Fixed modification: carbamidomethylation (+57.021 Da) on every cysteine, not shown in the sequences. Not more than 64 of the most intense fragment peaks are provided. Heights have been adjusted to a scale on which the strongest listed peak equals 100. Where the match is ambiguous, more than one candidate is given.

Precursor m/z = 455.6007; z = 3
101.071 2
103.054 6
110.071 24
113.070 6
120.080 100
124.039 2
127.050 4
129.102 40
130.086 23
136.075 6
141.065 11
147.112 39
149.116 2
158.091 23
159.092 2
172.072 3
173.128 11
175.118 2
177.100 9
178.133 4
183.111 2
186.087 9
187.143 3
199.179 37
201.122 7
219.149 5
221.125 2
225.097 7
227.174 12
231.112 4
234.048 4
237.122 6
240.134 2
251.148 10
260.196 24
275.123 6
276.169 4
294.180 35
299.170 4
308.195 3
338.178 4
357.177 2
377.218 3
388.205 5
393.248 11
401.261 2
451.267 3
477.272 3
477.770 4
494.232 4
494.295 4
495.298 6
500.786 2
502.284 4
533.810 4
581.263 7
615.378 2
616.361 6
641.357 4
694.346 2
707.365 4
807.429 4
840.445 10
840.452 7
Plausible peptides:
1. NALLISHLQDLK, 0.99
Modifications: none | Elemental formula: C61H105N17O18 | Calculated monoisotopic mass: 1363.7823 Da | Precursor error: -1.5 ppm | Explained intensity: 37% | Cleavages seen: 8 of 11 | Order not fixed by the main ion series: N1-A2, L8-D10
Peak identities: 101.071 is immonium Q, 110.071 is immonium H, 129.102 is y1-H2O, 130.086 is y1-NH3, 147.112 is y1, 158.091 is a2, 186.087 is b2, 260.196 is y2, 299.170 is b3, 338.178 is int(ISH), 357.177 is int(LQD), 377.218 is y6 2+, 451.267 is int(LISH), 477.272 is y8 2+, 477.770 is y8 2+ isotope, 494.232 is int(HLQD), 533.810 is y9 2+, 616.361 is y5, 840.452 is y7

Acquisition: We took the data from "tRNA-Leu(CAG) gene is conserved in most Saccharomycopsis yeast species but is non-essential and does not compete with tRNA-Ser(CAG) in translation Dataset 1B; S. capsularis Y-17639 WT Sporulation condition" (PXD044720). Sample organism: Saccharomycopsis capsularis. Experimental condition: strain: Y-17639; genotype: wild type; material: cells; medium: YM agar; time: 24 days; condition: sporulation. Enzyme used for proteolysis: trypsin. Which instrument? Q Exactive. Peaks come from MaxQuant's processed lists, in which most multiply charged fragments are given as 1+.